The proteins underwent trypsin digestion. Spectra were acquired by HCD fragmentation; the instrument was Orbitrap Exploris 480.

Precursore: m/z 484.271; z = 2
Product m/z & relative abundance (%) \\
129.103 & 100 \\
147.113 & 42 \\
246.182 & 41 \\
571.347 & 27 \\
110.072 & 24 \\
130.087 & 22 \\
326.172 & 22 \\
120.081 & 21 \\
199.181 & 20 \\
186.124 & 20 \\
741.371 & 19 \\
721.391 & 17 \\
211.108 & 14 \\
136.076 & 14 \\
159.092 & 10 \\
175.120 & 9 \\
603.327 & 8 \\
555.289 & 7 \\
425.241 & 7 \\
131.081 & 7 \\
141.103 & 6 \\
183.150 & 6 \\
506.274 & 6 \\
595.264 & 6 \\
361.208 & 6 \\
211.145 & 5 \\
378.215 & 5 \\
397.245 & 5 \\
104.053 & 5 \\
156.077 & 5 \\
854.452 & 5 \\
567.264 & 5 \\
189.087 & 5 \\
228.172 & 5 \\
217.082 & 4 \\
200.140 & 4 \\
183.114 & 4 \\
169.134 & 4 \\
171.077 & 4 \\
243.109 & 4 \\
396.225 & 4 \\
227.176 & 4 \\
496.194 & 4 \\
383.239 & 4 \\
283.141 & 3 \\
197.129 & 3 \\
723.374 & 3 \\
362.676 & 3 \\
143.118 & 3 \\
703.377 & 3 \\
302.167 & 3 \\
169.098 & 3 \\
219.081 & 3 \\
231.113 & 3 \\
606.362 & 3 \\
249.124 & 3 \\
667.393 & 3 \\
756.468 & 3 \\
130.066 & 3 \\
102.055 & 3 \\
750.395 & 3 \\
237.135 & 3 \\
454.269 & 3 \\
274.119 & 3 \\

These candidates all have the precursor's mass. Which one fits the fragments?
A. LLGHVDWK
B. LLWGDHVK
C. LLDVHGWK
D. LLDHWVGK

It's B: LLWGDHVK. In terms of matched b and y ions, the counts are 4 for A, 7 for B, 4 for C and 4 for D.

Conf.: 99%
Interpreted peaks:
  110.072 imm. H
  129.103 y_1-H2O
  130.087 y_1-NH3
  147.113 y_1
  159.092 imm. W
  199.181 a_2
  227.176 b_2
  228.172 y_2-H2O
  246.182 y_2
  362.676 y_6-NH3++
  383.239 y_3
  496.194 internal WGDH
  555.289 y_5
  741.371 y_6
  854.452 y_7